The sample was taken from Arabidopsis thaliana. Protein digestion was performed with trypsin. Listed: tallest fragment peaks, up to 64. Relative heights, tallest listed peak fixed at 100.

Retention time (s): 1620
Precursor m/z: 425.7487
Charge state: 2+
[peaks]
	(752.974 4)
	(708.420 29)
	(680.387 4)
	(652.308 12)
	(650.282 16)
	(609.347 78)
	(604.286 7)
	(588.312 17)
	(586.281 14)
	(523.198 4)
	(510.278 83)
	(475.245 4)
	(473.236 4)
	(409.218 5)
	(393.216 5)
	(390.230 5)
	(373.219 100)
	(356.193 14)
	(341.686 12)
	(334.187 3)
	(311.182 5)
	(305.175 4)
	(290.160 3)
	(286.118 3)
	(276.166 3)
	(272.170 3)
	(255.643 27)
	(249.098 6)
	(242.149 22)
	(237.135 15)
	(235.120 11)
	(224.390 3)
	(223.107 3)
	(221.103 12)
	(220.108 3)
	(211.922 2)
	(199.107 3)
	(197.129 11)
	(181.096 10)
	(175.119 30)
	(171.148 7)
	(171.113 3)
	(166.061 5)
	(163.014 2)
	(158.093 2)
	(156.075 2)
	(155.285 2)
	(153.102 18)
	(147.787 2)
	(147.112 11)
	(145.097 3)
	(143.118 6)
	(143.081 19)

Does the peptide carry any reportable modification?
Nope.

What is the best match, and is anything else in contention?
  AAVVHPTR | almost certain, 99%

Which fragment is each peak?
[(373.219, "y3"), (510.278, "y4"), (609.347, "y5"), (175.119, "y1"), (708.420, "y6"), (255.643, "y4²⁺"), (242.149, "b3"), (143.081, "b2"), (237.135, "int(VH)"), (356.193, "y3-NH3"), (235.120, "int(HP)"), (181.096, "int(PT-H2O)"), (143.118, "int(AV-CO)"), (390.230, "y7²⁺"), (305.175, "y5²⁺"), (334.187, "int(VHP)"), (171.113, "int(AV)"), (276.166, "y2"), (199.107, "int(PT)"), (158.093, "y1-NH3")]

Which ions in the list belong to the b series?
b2 and b3.